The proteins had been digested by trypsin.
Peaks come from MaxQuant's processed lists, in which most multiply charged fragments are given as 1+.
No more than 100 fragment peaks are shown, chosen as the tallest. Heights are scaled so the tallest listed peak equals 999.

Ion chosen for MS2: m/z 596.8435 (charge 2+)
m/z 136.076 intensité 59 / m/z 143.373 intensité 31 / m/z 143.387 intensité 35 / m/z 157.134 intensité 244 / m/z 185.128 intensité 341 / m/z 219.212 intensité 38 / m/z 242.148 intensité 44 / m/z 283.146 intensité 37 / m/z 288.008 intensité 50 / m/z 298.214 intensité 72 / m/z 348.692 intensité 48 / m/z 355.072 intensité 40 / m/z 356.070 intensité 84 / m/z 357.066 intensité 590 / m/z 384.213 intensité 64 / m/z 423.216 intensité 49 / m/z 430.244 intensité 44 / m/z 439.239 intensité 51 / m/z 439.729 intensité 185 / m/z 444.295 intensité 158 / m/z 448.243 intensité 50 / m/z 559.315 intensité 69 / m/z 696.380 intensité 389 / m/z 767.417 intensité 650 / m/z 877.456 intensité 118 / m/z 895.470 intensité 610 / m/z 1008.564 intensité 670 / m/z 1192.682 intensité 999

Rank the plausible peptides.
ALLQAHDVVAR
Certainty: 0.99

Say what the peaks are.
y4 444.295, y5 559.315, y6 696.380, y6 2+ 348.692, y7 767.417, y7 2+ 384.213, y8 895.470, y8 2+ 448.243, y9 1008.564, b2 185.128, b3 298.214, y8-H2O 877.456, y8-H2O 2+ 439.239, y8-NH3 2+ 439.729, a2 157.134, parent 1192.682, LQ internal 242.148